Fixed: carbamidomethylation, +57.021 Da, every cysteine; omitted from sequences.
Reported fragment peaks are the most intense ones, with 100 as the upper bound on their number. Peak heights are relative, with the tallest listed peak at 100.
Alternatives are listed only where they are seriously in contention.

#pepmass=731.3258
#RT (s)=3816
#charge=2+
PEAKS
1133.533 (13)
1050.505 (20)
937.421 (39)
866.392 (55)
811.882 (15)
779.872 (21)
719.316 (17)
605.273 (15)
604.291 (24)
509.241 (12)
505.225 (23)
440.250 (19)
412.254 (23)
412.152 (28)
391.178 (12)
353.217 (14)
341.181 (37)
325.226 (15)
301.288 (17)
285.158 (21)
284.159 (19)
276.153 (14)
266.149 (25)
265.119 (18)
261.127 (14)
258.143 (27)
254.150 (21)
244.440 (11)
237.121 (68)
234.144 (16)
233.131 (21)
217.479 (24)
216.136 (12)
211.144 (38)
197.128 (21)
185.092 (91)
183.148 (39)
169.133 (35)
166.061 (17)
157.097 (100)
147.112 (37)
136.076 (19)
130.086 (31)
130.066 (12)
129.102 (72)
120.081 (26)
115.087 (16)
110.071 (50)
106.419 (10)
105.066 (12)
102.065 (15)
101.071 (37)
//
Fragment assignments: {"Imm-F": 120.081, "y1-H2O": 129.102, "y1-NH3": 130.086, "Imm-Y": 136.076, "y1": 147.112, "a2": 237.121, "y2-H2O": 258.143, "b2": 265.119, "y2": 276.153, "y3": 391.178, "b3": 412.152, "y4": 505.225, "y5": 604.291, "y6": 719.316, "y7": 866.392, "y8": 937.421, "y9": 1050.505}
Proposed peptide: TYM(+15.99)LAFDVNDEK (prob. 0.90)
Calculated monoisotopic mass: 1460.6493 Da
Share of listed intensity explained: 38%
Bonds covered: 10 of 11
Neutral mass: 1460.637 Da
Stretches of unproven order: T1-Y2

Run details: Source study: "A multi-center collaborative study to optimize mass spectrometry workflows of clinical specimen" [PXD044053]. The biological material was derived from Homo sapiens. Cleavage enzyme: trypsin. Fragmentation was done with HCD.